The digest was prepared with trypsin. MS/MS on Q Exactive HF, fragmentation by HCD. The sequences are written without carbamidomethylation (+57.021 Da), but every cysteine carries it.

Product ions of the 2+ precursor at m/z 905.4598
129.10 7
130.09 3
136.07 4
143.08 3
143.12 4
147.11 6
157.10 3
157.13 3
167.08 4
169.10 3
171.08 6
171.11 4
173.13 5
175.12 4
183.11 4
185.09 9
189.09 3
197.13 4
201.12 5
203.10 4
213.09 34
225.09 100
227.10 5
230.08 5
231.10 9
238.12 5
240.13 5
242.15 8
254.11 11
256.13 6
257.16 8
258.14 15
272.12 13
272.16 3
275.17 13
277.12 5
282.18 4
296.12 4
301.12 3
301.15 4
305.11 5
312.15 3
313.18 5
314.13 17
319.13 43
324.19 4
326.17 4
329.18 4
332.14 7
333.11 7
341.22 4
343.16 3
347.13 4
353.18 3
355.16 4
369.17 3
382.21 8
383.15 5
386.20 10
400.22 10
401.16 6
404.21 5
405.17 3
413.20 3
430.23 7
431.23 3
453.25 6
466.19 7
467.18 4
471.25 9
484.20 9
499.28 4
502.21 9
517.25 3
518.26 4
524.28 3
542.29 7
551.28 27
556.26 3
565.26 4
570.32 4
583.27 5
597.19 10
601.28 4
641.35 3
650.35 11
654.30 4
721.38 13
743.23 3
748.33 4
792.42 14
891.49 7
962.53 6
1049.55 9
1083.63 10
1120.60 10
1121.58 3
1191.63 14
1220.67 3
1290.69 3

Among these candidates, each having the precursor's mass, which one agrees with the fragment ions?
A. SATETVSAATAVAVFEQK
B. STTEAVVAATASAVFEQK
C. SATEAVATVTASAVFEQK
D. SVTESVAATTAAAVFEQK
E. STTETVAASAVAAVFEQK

Best fit: E
Matched b and y fragment ions: 7 for A, 7 for B, 6 for C, 7 for D and 14 for E.

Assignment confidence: almost certain, 99%
Annotation: y1 at 147.11, y2 at 275.17, y3 at 404.21, y4 at 551.28, y5 at 650.35, y6 at 721.38, y7 at 792.42, y8 at 891.49, y9 at 962.53, y10 at 1049.55, y11 at 1120.60, y12 at 1191.63, y13 at 1290.69, b2 at 189.09, y1-H2O at 129.10, y1-NH3 at 130.09, y2-H2O at 257.16, y2-NH3 at 258.14, y3-H2O at 386.20, b2-H2O at 171.08, b3-H2O at 272.12, b4-H2O at 401.16, b5-H2O at 502.21, b6-H2O at 601.28, VAA internal at 242.15, TVA internal at 272.16, AASA internal at 301.15, AVAA internal at 313.18, TTE-H2O internal at 314.13, VAAS internal at 329.18, TTE internal at 332.14, VAAV internal at 341.22, FEQ internal at 405.17